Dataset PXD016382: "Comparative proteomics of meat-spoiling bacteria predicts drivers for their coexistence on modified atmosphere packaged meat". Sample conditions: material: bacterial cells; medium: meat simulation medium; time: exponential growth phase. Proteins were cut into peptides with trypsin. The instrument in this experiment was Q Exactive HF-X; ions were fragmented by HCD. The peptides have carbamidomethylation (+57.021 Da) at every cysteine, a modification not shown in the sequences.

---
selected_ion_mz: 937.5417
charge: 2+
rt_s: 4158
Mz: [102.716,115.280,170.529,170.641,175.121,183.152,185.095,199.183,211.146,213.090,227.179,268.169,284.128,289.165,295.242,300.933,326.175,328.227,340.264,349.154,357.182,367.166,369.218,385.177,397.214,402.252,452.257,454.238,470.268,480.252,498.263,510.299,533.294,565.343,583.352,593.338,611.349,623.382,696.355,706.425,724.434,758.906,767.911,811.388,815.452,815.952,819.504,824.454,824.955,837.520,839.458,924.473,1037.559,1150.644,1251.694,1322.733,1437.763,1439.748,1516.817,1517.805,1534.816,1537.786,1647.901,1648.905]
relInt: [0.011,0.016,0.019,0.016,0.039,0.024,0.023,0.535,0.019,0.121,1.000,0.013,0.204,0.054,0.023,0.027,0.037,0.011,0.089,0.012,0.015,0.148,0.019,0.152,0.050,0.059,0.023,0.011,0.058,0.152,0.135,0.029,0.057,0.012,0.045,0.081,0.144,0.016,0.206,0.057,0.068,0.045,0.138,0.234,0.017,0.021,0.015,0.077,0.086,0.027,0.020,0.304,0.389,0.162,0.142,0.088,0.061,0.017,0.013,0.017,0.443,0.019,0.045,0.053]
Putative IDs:
1. IILPDATILLDYMLNR (99%)
Modifications: none; Formula: C86H144N20O24S; Mass error: +16.3 ppm; Matched intensity: 87%; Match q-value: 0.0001; Observed mass: 1873.069 Da; Order taken from the database: none
Peaks accounted for:
- b2, 227.179
- a2, 199.183
- y13, 1534.816
- y8, 1037.559
- y7, 924.473
- y6, 811.388
- y5, 696.355
- internal PDA, 284.128
- y9, 1150.644
- internal PDAT, 385.177
- internal PDATIL, 611.349
- y10, 1251.694
- y13 2+, 767.911
- internal PDATI, 498.263
- internal PD, 213.090
- b3, 340.264
- y11, 1322.733
- y14 2+ isotope, 824.955
- y14 2+, 824.454
- b7, 724.434
- y12, 1437.763
- y3, 402.252
- b7-H2O, 706.425
- y4, 533.294
- y2, 289.165
- y14 isotope, 1648.905
- internal LPDA, 397.214
- y13-H2O 2+, 758.906
- y14, 1647.901
- y1, 175.121
- internal LPD, 326.175
- b8, 837.520
- internal LP-CO, 183.152
- internal PD-CO, 185.095
- y14-H2O 2+ isotope, 815.952
- internal LP, 211.146
- y14-H2O 2+, 815.452
- b6, 623.382
- b8-H2O, 819.504
- y13-H2O, 1516.817
- internal TIL, 328.227